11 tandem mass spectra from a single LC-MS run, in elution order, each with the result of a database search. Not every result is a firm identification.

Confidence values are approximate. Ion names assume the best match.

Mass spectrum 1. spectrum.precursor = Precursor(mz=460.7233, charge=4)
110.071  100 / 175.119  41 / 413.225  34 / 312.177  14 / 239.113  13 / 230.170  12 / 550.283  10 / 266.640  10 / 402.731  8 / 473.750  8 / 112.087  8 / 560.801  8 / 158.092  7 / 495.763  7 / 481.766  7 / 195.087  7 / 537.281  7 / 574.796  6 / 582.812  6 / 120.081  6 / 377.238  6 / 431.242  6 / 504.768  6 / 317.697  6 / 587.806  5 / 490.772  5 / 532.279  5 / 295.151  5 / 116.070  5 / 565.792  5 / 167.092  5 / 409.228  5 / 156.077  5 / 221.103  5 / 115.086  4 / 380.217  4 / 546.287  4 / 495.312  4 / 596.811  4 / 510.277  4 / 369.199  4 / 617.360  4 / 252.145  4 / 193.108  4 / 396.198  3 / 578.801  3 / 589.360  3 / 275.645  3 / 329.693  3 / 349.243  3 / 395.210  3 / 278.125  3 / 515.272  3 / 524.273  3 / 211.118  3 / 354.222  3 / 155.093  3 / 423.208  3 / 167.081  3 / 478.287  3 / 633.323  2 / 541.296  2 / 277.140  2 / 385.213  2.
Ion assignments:
  110.071 Imm-H
  112.087 Imm-R-NH3
  120.081 Imm-F
  158.092 y1-NH3
  175.119 y1
  211.118 TH-CO internal
  221.103 TH-H2O internal
  230.170 cleaved tag
  239.113 TH internal
  266.640 y4-H2O²⁺
  275.645 y4²⁺
  295.151 y2-NH3
  312.177 y2
  317.697 b3²⁺
  349.243 a1
  377.238 b1
  395.210 y3-H2O
  396.198 y3-NH3
  402.731 b5-H3PO4²⁺
  413.225 y3
  431.242 b6-H3PO4²⁺
  478.287 b2
  495.763 b7-H3PO4²⁺
  546.287 b8-H3PO4²⁺
  550.283 y4
  596.811 b9-H3PO4²⁺
  617.360 b3-NH3
  633.323 y5-H2O
Peptide candidates:
- [TMT6plex]-FTRTS[Phospho]GETTHTHR [0.55]
- [TMT6plex]-FTRT[Phospho]SGETTHTHR [0.40]
The fragments leave the site open.
Source protein: Proliferation marker protein Ki-67 (MKI67, P46013); Position in protein: 1044-1056

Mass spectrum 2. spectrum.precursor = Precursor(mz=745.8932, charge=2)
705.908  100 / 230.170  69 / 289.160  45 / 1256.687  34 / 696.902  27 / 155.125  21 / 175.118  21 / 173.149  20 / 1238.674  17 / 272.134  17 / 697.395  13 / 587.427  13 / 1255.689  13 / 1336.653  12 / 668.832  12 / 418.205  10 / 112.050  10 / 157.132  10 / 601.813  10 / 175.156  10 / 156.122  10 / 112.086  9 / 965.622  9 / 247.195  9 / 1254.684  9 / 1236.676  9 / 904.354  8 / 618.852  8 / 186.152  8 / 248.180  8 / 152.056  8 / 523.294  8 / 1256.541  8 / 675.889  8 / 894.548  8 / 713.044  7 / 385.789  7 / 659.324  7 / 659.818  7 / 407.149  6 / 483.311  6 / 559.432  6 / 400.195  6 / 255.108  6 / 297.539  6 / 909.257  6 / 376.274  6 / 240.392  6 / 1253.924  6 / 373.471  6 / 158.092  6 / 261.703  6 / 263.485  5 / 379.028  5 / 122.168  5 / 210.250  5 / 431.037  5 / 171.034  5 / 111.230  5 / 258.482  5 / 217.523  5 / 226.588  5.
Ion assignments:
  112.086 Imm-R-NH3
  158.092 y1-NH3
  175.118 y1
  230.170 cleaved tag
  272.134 y2-NH3
  289.160 y2
  400.195 y3-H2O
  418.205 y3
  559.432 a1
  587.427 b1
  601.813 b6²⁺
  696.902 precursor-H3PO4²⁺
  904.354 y7
Peptide candidates:
- [TMT6plex]-K[TMT6plex]SY[Phospho]GVENR [0.80]
- [TMT6plex]-K[TMT6plex]S[Phospho]YGVENR [0.15]
The fragments leave the site open.
Source protein: Retinoic acid-induced protein 3 (GPRC5A, Q8NFJ5); Position in protein: 291-298

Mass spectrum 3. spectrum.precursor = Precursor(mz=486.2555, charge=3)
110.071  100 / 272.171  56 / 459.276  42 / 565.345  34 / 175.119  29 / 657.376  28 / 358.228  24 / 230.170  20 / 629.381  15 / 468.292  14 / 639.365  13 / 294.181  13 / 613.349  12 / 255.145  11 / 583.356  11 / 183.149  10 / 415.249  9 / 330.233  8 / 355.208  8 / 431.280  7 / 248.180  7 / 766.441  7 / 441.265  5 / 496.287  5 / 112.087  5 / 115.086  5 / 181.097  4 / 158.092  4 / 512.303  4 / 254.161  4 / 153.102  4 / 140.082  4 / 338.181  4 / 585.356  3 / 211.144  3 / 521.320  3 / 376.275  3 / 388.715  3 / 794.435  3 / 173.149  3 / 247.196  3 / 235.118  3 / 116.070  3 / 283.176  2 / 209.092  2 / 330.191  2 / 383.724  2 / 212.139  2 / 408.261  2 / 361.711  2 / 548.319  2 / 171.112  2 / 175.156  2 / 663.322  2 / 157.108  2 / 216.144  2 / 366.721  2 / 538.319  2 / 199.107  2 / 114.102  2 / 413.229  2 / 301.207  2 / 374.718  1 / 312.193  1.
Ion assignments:
  110.071 Imm-H
  112.087 Imm-R-NH3
  157.108 y1-H2O
  158.092 y1-NH3
  171.112 TP-CO internal
  175.119 y1
  181.097 TP-H2O internal
  183.149 PL-CO internal
  199.107 TP internal
  211.144 PL internal
  230.170 cleaved tag
  235.118 HP internal
  254.161 y2-H2O
  255.145 y2-NH3
  272.171 y2
  283.176 y5-H3PO4²⁺
  330.233 a1
  355.208 y3-H3PO4
  358.228 b1
  388.715 b5-H2O²⁺
  431.280 a2
  441.265 b2-H2O
  459.276 b2
  468.292 y4-H3PO4
  538.319 b3-H2O
  565.345 y5-H3PO4
  629.381 a4
  639.365 b4-H2O
  657.376 b4
  663.322 y5
  766.441 a5
  794.435 b5
Peptide candidates:
- [TMT6plex]-QTPTHPLT[Phospho]PR [0.99]
Mods: a TMT 6/10/11-plex tag on the N-terminus and phosphorylation on T8; Formula: C58[13C]4H103N17[15N]O20P; Theoretical neutral mass: 1455.7438 Da; Cleavages seen: 6 of 9; Source protein: Origin recognition complex subunit 1 (ORC1, Q13415); Position in protein: 223-232

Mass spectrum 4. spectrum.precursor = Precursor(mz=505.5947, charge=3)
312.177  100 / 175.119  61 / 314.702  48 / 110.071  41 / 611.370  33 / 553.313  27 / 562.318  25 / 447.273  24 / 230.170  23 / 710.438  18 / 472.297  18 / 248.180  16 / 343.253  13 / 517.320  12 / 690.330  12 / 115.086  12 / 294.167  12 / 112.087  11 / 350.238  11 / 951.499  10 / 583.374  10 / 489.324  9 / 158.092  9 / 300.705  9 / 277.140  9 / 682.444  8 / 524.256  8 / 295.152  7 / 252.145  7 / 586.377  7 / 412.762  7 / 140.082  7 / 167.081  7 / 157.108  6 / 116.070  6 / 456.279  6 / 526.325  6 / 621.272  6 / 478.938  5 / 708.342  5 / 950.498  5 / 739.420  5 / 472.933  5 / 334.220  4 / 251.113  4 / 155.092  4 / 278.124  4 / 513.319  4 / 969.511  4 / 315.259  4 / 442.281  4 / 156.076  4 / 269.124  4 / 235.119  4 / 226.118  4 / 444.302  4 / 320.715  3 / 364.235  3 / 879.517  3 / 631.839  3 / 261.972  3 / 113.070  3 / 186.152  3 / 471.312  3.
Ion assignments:
  110.071 Imm-H
  112.087 Imm-R-NH3
  157.108 y1-H2O
  158.092 y1-NH3
  175.119 y1
  230.170 cleaved tag
  294.167 y2-H2O
  295.152 y2-NH3
  312.177 y2
  314.702 b3²⁺
  315.259 a1
  343.253 b1
  364.235 b4²⁺
  412.762 b5²⁺
  444.302 a2
  447.273 b6-H3PO4²⁺
  472.297 b2
  472.933 precursor-H3PO4³⁺
  524.256 y4
  553.313 b8-H3PO4²⁺
  611.370 b3-NH3
  690.330 y6-H3PO4
  710.438 b4-NH3
Peptide candidates:
- [TMT6plex]-LERVPS[Phospho]PDHR [0.99]
Mods: a TMT 6/10/11-plex tag on the N-terminus and phosphorylation on S6; Formula: C59[13C]4H105N19[15N]O21P; Theoretical neutral mass: 1513.7605 Da; Cleavages seen: 8 of 9; Source protein: Pre-mRNA-splicing factor 38A (PRPF38A, Q8NAV1); Position in protein: 204-213

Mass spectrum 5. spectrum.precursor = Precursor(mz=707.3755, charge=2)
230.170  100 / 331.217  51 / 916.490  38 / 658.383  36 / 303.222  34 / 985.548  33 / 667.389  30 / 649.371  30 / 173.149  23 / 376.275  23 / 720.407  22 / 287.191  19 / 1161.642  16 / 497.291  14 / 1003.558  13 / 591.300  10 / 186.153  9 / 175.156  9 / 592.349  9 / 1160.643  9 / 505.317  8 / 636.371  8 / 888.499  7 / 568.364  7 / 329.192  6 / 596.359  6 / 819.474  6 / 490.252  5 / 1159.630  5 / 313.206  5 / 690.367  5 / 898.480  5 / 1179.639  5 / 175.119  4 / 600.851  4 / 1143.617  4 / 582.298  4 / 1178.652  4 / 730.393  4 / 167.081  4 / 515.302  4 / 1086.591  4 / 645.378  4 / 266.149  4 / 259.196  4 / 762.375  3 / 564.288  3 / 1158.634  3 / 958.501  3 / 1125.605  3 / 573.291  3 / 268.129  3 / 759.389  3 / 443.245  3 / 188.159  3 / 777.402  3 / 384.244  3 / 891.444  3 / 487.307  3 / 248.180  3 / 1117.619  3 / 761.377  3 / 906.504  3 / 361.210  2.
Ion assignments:
  230.170 cleaved tag
  303.222 a1
  331.217 b1
  376.275 y1
  487.307 y2-H2O
  497.291 b3-H3PO4
  505.317 y2
  592.349 y3
  596.359 b4-H3PO4
  649.371 y4
  658.383 precursor-H3PO4²⁺
  667.389 b5-H3PO4
  720.407 y5
  819.474 y6
  888.499 y7-H3PO4
  985.548 y8-H3PO4
Peptide candidates:
- [TMT6plex]-TPS[Phospho]VAGSEK[TMT6plex] [0.65]
- [TMT6plex]-T[Phospho]PSVAGSEK[TMT6plex] [0.30]
The fragments leave the site open.
Source protein: Junctional cadherin 5-associated protein (JCAD, Q9P266); Position in protein: 1223-1231

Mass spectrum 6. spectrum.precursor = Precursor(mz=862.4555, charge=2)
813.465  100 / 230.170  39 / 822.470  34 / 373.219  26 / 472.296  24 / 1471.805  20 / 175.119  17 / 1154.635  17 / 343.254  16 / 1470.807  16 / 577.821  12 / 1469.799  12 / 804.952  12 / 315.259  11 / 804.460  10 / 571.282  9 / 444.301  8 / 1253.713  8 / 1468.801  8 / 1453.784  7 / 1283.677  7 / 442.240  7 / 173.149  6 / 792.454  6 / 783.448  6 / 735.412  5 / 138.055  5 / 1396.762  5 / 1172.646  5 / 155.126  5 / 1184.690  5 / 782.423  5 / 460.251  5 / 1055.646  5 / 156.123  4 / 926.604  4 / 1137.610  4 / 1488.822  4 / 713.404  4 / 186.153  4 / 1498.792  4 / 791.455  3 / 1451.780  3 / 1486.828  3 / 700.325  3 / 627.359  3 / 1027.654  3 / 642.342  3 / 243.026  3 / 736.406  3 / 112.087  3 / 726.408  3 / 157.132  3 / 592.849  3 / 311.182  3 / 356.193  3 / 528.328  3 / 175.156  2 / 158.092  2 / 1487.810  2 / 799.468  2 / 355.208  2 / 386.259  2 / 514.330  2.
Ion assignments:
  112.087 Imm-R-NH3
  158.092 y1-NH3
  175.119 y1
  230.170 cleaved tag
  315.259 a1
  343.254 b1
  355.208 y3-H2O
  356.193 y3-NH3
  373.219 y3
  442.240 y4-H3PO4
  444.301 a2
  472.296 b2
  528.328 b5²⁺
  571.282 y5-H3PO4
  577.821 y8-H3PO4²⁺
  592.849 b6²⁺
  627.359 b7-H3PO4²⁺
  642.342 y9-H3PO4²⁺
  700.325 y6-H3PO4
  713.404 EPK[TMT6plex]E internal
  726.408 b9-H3PO4²⁺
  813.465 precursor-H3PO4²⁺
  926.604 b4
  1027.654 a5
  1055.646 b5
  1154.635 y8-H3PO4
  1184.690 b6
  1253.713 b7-H3PO4
  1283.677 y9-H3PO4
Peptide candidates:
- [TMT6plex]-LEPK[TMT6plex]EES[Phospho]PTR [0.99]
Mods: a TMT 6/10/11-plex tag on the N-terminus, a TMT 6/10/11-plex tag on K4 and phosphorylation on S7; Formula: C66[13C]8H125N16[15N]2O26P; Theoretical neutral mass: 1722.8959 Da; Cleavages seen: 7 of 9; Source protein: NAD-dependent protein deacylase sirtuin-6 (SIRT6, Q8N6T7); Position in protein: 297-306

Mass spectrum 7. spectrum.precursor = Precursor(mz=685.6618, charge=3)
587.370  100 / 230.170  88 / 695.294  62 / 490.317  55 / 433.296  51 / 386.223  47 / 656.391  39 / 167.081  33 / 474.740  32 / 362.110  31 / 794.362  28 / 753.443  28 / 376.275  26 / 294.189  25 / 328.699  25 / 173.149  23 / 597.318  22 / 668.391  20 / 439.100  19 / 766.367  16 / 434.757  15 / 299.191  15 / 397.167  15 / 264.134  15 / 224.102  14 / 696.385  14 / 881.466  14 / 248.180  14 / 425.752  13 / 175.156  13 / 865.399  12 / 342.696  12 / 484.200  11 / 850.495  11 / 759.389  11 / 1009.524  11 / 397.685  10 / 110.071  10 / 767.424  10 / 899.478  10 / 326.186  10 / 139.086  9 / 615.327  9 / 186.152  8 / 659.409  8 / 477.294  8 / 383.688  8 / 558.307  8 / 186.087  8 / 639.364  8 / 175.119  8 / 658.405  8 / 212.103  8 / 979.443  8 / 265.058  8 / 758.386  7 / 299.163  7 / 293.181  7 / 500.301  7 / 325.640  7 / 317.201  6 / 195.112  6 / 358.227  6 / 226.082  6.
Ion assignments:
  186.087 AN internal
  195.112 PP internal
  212.103 PN internal
  230.170 cleaved tag
  265.058 S[Phospho]P internal
  294.189 y4²⁺
  317.201 b1
  328.699 y5-H3PO4²⁺
  362.110 PPS[Phospho] internal
  376.275 y1
  386.223 b2-H3PO4
  425.752 y7-H3PO4²⁺
  433.296 y2
  474.740 y7²⁺
  484.200 b2
  490.317 y3
  587.370 y4
  597.318 b4-H3PO4
  656.391 y5-H3PO4
  695.294 b4
  696.385 b5-H3PO4
  753.443 y6-H3PO4
  766.367 a5
  767.424 b6-H3PO4
  794.362 b5
  850.495 y7-H3PO4
  865.399 b6
  881.466 b7-H3PO4
  979.443 b7
  1009.524 b8-H3PO4
Peptide candidates:
- [TMT6plex]-SS[Phospho]PNVANQPPS[Phospho]PGGK[TMT6plex] [0.80]
- [TMT6plex]-S[Phospho]SPNVANQPPS[Phospho]PGGK[TMT6plex] [0.15]
The fragments leave the site open.
Source protein: Afadin (AFDN, P55196); Position in protein: 1172-1186

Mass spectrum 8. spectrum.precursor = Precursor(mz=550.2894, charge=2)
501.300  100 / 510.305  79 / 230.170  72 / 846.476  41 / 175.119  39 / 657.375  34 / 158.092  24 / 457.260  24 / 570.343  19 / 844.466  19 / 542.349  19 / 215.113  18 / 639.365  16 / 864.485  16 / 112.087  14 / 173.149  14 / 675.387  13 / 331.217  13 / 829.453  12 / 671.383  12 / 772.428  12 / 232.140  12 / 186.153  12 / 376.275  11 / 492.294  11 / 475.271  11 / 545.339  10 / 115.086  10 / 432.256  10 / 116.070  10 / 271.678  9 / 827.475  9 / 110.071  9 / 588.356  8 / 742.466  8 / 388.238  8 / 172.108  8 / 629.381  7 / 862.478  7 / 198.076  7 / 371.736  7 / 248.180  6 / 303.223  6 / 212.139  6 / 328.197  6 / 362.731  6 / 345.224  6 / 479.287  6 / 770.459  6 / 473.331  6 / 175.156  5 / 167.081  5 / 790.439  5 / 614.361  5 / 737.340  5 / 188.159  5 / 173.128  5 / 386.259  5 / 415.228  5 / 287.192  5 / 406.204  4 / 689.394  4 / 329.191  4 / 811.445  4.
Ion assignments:
  112.087 Imm-R-NH3
  158.092 y1-NH3
  175.119 y1
  215.113 y2-NH3
  230.170 cleaved tag
  232.140 y2
  303.223 a1
  328.197 y3-NH3
  331.217 b1
  345.224 y3
  388.238 b2
  415.228 y4-NH3
  432.256 y4
  457.260 b3-H3PO4
  501.300 precursor-H3PO4²⁺
  545.339 y5
  570.343 b4-H3PO4
  614.361 y6-H3PO4
  657.375 b5-H3PO4
  671.383 y7-H3PO4
  737.340 b5-H2O
  770.459 b6-H3PO4
  827.475 b7-H3PO4
Peptide candidates:
- [TMT6plex]-TGS[Phospho]ISLGR [0.98]
Mods: a TMT 6/10/11-plex tag on the N-terminus and phosphorylation on S3; Formula: C40[13C]4H80N12[15N]O17P; Theoretical neutral mass: 1098.5637 Da; Cleavages seen: 7 of 7; Source protein: StAR-related lipid transfer protein 13 (STARD13, Q9Y3M8); Position in protein: 428-435

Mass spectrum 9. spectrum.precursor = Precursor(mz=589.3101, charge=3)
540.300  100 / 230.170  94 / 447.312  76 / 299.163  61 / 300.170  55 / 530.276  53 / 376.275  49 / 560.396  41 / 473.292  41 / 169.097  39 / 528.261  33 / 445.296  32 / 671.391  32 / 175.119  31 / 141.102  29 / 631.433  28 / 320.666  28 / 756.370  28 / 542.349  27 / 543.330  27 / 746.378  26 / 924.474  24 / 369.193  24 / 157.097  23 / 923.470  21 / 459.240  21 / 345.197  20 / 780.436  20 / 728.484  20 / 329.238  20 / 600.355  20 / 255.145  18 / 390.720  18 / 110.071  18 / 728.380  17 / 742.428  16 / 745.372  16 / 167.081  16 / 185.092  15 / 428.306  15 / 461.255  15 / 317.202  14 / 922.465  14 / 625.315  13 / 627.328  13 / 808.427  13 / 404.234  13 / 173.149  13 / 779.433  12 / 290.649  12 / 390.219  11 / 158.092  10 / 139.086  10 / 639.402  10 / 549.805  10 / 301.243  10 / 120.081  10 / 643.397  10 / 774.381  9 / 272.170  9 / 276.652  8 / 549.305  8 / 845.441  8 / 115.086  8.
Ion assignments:
  230.170 cleaved tag
  317.202 b1
  376.275 y1
  404.234 b2
  447.312 y2
  461.255 b3
  530.276 b4-H2O
  560.396 y3
  627.328 b5-H2O
  631.433 y4
  728.484 y5
  756.370 b6-H2O
  774.381 b6
Peptide candidates:
- [TMT6plex]-SSGSPEPS[Phospho]PAIAK[TMT6plex] [0.55]
- [TMT6plex]-SSGS[Phospho]PEPSPAIAK[TMT6plex] [0.45]
The fragments leave the site open.
Source protein: DDB1- and CUL4-associated factor 15 (DCAF15, Q66K64); Position in protein: 307-319

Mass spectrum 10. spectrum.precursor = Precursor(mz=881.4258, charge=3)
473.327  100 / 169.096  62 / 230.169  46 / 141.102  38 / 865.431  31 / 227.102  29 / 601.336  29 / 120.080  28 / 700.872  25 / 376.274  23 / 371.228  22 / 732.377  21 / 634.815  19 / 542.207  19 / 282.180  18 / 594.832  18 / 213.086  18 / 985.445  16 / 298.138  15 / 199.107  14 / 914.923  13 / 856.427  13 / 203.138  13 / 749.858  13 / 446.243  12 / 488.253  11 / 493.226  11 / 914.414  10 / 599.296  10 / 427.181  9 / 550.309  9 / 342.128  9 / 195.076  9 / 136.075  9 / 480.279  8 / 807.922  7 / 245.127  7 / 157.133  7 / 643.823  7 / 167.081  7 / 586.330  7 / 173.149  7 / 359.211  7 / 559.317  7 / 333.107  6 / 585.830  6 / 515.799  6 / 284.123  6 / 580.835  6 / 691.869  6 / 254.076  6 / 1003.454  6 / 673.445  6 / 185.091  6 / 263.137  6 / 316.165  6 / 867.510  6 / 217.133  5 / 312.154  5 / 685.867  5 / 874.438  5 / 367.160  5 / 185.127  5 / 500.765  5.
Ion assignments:
  120.080 Imm-F
  185.127 y2-H2O
  203.138 y2
  230.169 cleaved tag
  282.180 PAL internal
  284.123 APD internal
  298.138 PEA internal
  312.154 PDV internal
  316.165 AFP internal
  342.128 DPE internal
  371.228 y4
  427.181 PDVD internal
  446.243 b2
  480.279 b5-H3PO4²⁺
  515.799 b6-H3PO4²⁺
  542.207 PDVDD internal
  559.317 b7-H3PO4²⁺
  594.832 b8-H3PO4²⁺
  599.296 b7-H2O²⁺
  634.815 b8-H2O²⁺
  643.823 b8²⁺
  700.872 b10-H3PO4²⁺
  749.858 b10²⁺
  807.922 b12-H3PO4²⁺
  865.431 b13-H3PO4²⁺
  914.414 b13²⁺
  914.923 b13²⁺ 13C
Peptide candidates:
- [TMT6plex]-TDK[TMT6plex]SS[Phospho]ASAPDVDDPEAFPALA [0.55]
- [TMT6plex]-TDK[TMT6plex]S[Phospho]SASAPDVDDPEAFPALA [0.40]
The fragments leave the site open.
Source protein: SERPINE1 mRNA-binding protein 1 (SERBP1, Q8NC51); Position in protein: 388-408

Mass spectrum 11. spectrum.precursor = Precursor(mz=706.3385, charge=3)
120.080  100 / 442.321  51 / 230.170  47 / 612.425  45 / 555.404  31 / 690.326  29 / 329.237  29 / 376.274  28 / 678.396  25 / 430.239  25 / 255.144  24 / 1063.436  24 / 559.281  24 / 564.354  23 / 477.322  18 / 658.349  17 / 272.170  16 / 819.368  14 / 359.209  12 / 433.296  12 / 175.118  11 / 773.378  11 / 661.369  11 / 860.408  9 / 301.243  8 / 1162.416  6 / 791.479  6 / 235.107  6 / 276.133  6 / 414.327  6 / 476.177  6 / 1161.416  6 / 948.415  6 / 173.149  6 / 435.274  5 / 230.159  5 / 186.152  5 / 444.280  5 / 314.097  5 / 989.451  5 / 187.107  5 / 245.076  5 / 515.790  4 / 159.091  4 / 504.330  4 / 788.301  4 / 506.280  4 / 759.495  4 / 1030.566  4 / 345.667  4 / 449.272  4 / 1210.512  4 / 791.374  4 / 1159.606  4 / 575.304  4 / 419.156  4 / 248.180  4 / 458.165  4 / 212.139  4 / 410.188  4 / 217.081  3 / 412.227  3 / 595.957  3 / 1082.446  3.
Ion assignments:
  120.080 Imm-F
  175.118 y1
  217.081 ES internal
  230.170 cleaved tag
  235.107 FS internal
  245.076 DE internal
  255.144 y2-NH3
  272.170 y2
  301.243 a1
  329.237 b1
  412.227 y4-H2O
  414.327 a2
  430.239 y4
  442.321 b2
  555.404 b3
  559.281 y5
  612.425 b4
  658.349 y6
  759.495 b5
  773.378 y7
  860.408 y8
  989.451 y9
  1030.566 b8-H3PO4
  1159.606 b9-H3PO4
Peptide candidates:
- [TMT6plex]-VLLGFSS[Phospho]DESDVEASPR [0.50]
- [TMT6plex]-VLLGFS[Phospho]SDESDVEASPR [0.45]
The fragments leave the site open.
Source protein: Inner nuclear membrane protein Man1 (LEMD3, Q9Y2U8); Position in protein: 135-151

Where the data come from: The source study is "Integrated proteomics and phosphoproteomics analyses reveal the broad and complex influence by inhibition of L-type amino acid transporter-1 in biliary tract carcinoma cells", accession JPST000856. Organism: Homo sapiens. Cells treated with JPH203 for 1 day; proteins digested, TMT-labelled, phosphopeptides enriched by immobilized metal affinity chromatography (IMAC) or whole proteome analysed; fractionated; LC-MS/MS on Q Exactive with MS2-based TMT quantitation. Sample conditions: strain: HuCCT1; material: biliary tract cancer cells; extract: IMAC phosphopeptide enrichment. Protein digestion was performed with trypsin. Instrument | Q Exactive.